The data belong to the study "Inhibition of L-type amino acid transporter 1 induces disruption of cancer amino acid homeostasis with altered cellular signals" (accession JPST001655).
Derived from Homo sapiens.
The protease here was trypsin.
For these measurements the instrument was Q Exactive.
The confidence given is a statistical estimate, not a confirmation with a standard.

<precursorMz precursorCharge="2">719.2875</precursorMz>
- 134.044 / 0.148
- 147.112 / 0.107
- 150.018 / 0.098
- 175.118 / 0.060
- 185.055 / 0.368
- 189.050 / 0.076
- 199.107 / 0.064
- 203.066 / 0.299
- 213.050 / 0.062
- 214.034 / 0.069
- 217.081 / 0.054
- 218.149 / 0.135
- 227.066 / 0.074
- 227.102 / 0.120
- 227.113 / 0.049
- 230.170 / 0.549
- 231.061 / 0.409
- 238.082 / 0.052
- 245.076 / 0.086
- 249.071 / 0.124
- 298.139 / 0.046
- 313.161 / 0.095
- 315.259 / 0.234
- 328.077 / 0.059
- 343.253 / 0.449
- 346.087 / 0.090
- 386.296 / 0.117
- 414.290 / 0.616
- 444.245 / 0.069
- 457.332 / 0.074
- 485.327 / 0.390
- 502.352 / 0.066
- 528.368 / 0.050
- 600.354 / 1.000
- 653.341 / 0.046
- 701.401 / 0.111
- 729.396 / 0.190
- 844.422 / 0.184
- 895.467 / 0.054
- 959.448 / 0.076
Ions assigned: 134.04 (y1), 249.07 (y2), 343.25 (b1), 414.29 (b2), 485.33 (b3), 600.35 (b4), 729.40 (b5), 844.42 (b6), 959.45 (b7), 231.06 (y2-H2O), 346.09 (y3-H2O), 315.26 (a1), 386.30 (a2), 457.33 (a3), 701.40 (a5), 217.08 (int(DE-CO)), 227.07 (int(DE-H2O)), 245.08 (int(DE)), 230.17 (intact tag)
Peptide: [TMT6plex]-LAADEDDDDDD
Reliability: 99%
Mods: a TMT 6/10/11-plex tag on the N-terminus
Monoisotopic mass: 1436.5630 Da
Error: -1.8 ppm
Explained intensity: 71%
Species: Homo sapiens
Observed mass: 1436.560 Da
Order not shown by the fragments: none